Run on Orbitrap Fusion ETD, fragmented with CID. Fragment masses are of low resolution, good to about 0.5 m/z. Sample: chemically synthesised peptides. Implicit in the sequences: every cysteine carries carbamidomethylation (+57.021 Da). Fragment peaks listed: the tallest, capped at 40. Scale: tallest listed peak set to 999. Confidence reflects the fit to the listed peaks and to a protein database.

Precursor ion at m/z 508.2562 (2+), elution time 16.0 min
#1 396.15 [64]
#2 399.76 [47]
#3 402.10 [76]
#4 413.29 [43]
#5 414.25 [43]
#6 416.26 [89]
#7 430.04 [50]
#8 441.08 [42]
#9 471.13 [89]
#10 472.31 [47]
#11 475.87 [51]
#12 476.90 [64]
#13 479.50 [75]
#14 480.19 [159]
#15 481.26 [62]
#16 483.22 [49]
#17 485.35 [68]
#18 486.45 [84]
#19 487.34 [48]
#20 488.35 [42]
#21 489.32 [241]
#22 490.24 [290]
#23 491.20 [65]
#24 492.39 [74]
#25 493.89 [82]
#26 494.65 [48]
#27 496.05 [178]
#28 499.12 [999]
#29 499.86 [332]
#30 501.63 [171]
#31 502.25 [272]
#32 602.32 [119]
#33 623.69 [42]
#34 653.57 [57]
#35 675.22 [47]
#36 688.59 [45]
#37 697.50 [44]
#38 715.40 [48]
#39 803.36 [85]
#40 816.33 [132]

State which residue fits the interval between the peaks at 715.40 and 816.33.
Subtraction gives 100.93, which matches the residue mass of threonine (T) (101.05).

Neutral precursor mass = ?
1014.498 Da [(m/z − 1.00728) × 2].

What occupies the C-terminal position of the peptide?
K, lysine.

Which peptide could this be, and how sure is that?
AQTIGPDDAK (good)

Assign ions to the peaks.
b4-H2O (396.15), y4-H2O (430.04), b5 (471.13), p-H2O²⁺ (499.12), y6 (602.32), y7 (715.40), y8 (816.33)

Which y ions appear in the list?
y6, y7 and y8.

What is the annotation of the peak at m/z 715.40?
The peak at m/z 715.40 is assigned to y7, which represents the last 7 residues (IGPDDAK), charge 1+.

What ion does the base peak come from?
m/z 499.12 is assigned as p-H2O²⁺, that is, the whole peptide after loss of water.